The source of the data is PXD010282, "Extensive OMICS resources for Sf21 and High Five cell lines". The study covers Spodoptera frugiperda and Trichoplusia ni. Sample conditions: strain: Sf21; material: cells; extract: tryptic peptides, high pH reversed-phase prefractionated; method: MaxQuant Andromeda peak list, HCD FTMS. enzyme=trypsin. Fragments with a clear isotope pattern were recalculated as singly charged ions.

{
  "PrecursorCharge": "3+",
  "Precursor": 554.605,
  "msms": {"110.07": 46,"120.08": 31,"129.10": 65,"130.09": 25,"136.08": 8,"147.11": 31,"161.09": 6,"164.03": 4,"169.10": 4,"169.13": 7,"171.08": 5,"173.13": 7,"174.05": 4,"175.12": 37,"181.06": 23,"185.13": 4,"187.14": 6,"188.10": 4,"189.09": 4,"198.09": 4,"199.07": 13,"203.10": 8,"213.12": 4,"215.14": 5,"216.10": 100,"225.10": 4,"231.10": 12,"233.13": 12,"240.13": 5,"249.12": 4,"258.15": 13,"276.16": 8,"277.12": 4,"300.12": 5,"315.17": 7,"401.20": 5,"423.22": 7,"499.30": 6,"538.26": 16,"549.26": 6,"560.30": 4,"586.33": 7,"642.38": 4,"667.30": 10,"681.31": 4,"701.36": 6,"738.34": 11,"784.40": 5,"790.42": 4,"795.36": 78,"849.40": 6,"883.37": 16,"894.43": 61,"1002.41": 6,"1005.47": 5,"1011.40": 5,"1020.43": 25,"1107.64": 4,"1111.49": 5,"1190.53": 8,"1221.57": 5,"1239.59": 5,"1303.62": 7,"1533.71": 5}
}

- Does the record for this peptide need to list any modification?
  The answer is no.

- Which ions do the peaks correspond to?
  110.07 is imm(H) | 120.08 is imm(F) | 129.10 is y1-H2O | 130.09 is y1-NH3 | 147.11 is y1 | 213.12 is b2-NH3 | 258.15 is y2-H2O | 276.16 is y2 | 401.20 is int. TELG | 423.22 is y3 | 642.38 is b6 | 681.31 is y5 | 883.37 is y7 | 1002.41 is y8-H2O | 1020.43 is y8 | 1190.53 is y10 | 1221.57 is b11-H2O | 1239.59 is b11 | 1303.62 is y11 | 1533.71 is y13

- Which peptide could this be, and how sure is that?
  1) KTELGIHSDEEFEK - 0.99